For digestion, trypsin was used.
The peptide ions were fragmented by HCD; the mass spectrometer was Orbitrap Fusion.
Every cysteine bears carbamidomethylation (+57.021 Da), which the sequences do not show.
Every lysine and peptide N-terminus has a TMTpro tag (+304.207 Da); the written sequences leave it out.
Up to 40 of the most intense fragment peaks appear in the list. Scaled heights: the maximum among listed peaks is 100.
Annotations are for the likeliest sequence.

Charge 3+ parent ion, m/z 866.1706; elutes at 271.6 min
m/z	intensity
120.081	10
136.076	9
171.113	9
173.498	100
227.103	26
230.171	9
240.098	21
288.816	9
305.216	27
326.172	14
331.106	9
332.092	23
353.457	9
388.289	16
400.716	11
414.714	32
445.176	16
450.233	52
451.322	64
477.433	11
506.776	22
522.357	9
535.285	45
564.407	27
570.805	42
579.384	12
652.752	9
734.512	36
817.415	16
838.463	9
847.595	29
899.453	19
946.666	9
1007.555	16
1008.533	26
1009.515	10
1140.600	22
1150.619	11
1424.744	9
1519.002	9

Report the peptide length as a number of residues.
20 residues long.

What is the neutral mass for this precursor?
In daltons, 2595.490, from (m/z − 1.00728) × 3.

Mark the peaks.
451.322  y1 +K
564.407  y2 +L
734.512  y4 +GL
847.595  y5 +L
946.666  y6 +V
414.714  b5++
899.453  b6 +A
450.233  b6++
506.776  b7++ +L
535.285  b8++ +G
1140.600  b9 +A
570.805  b9++
1424.744  b12 +IGN
817.415  b14-NH3++
171.113  internal LG
227.103  internal PE
326.172  internal PEV
305.216  intact tag

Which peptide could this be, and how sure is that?
HEAGEALGAIGNPEVLGLLK, probability 99%

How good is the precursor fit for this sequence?
The m/z should be 866.1700 in theory, so the error is +0.7 ppm.